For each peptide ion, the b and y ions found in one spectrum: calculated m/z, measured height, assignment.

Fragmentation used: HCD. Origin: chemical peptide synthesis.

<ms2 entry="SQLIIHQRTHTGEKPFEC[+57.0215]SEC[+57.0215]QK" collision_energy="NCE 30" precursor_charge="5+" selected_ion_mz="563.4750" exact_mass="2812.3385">
<mz_array>147.113 216.098 329.182 435.202 592.739 707.986 753.672 791.367 800.343 811.307 940.350 1184.471</mz_array>
<intensity_array>19 100 16 18 11 27 43 59 15 15 15 12</intensity_array>
<label>"y(1)" "b(2)" "b(3)" "y(3)" "y(9)++" "y(17)+++" "y(18)+++" "y(19)+++" "y(13)++" "y(6)" "y(7)" "y(9)"</label>
</ms2>

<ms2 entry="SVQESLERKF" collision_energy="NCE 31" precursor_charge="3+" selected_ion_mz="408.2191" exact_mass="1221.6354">
<mz_array>166.086 187.108 225.645 290.166 294.181 315.166 346.708 390.224 444.209 450.282 454.745 518.775 568.309 579.325 692.409 779.441 908.484</mz_array>
<intensity_array>25 55 4 4 13 3 18 44 1 53 16 20 3 72 30 100 24</intensity_array>
<label>"y(1)" "b(2)" "y(3)++" "y(4)++" "y(2)" "b(3)" "y(5)++" "y(6)++" "b(4)" "y(3)" "y(7)++" "y(8)++" "y(9)++" "y(4)" "y(5)" "y(6)" "y(7)"</label>
</ms2>

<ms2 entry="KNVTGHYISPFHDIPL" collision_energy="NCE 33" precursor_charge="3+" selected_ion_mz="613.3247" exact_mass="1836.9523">
<mz_array>132.102 229.155 243.145 319.174 342.214 342.239 400.706 443.261 457.248 463.243 500.764 549.291 594.325 622.825 637.342 691.354 748.868 748.880 800.405 805.410 838.446 855.436 913.489 925.478 1000.521 1038.562 1244.642</mz_array>
<intensity_array>1 100 2 10 2 1 7 3 1 1 2 2 1 4 12 3 21 21 3 2 1 1 3 1 3 1 2</intensity_array>
<label>"y(1)" "y(2)" "b(2)" "b(6)++" "b(3)" "y(3)" "b(7)++" "b(4)" "b(8)++" "y(8)++" "b(9)++" "b(10)++" "y(5)" "b(11)++" "b(6)" "b(12)++" "b(13)++" "y(13)++" "b(7)" "b(14)++" "y(7)" "y(15)++" "b(8)" "y(8)" "b(9)" "y(9)" "b(11)"</label>
</ms2>

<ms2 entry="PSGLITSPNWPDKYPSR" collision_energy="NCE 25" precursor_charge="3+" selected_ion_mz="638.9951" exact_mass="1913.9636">
<mz_array>175.119 185.092 242.114 325.685 355.198 359.204 431.725 468.282 522.267 524.764 569.329 630.312 650.362 656.361 673.828 724.352 765.389 780.894 837.436 862.442 865.947 867.457 909.463 1048.521 1259.617</mz_array>
<intensity_array>5 24 17 4 44 8 17 25 7 7 6 52 7 7 28 100 5 87 12 25 60 10 57 5 6</intensity_array>
<label>"y(1)" "b(2)" "b(3)" "y(5)++" "b(4)" "y(3)" "y(7)++" "b(5)" "y(4)" "y(8)++" "b(6)" "y(10)++" "y(5)" "b(7)" "y(11)++" "y(12)++" "y(6)" "y(13)++" "y(14)++" "y(7)" "y(15)++" "b(9)" "y(16)++" "y(8)" "y(10)"</label>
</ms2>

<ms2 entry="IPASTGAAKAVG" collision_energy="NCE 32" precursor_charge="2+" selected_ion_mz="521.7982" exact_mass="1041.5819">
<mz_array>175.108 211.144 282.181 374.240 399.229 434.748 445.277 465.256 573.336 598.320 674.383 761.415 797.452 832.452 868.489 929.505</mz_array>
<intensity_array>22 24 11 9 9 16 6 100 14 8 16 32 9 36 9 19</intensity_array>
<label>"y(2)" "b(2)" "b(3)" "y(4)" "b(9)++" "b(10)++" "y(5)" "y(11)++" "y(7)" "b(7)" "y(8)" "y(9)" "b(9)" "y(10)" "b(10)" "y(11)"</label>
</ms2>

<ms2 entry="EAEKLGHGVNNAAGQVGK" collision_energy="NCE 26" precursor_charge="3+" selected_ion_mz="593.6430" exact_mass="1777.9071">
<mz_array>147.113 201.087 204.134 244.645 303.203 330.130 411.709 488.283 518.265 559.320 575.286 604.810 610.805 630.357 661.352 674.834 725.400 744.400 788.397 789.921 858.443 921.479</mz_array>
<intensity_array>26 11 30 8 8 12 15 36 16 59 100 11 32 30 31 14 12 40 12 31 65 16</intensity_array>
<label>"y(1)" "b(2)" "y(2)" "y(5)++" "y(3)" "b(3)" "b(8)++" "y(5)" "b(10)++" "y(6)" "b(11)++" "y(13)++" "b(12)++" "y(7)" "y(14)++" "b(14)++" "y(15)++" "y(8)" "b(16)++" "y(16)++" "y(9)" "b(9)"</label>
</ms2>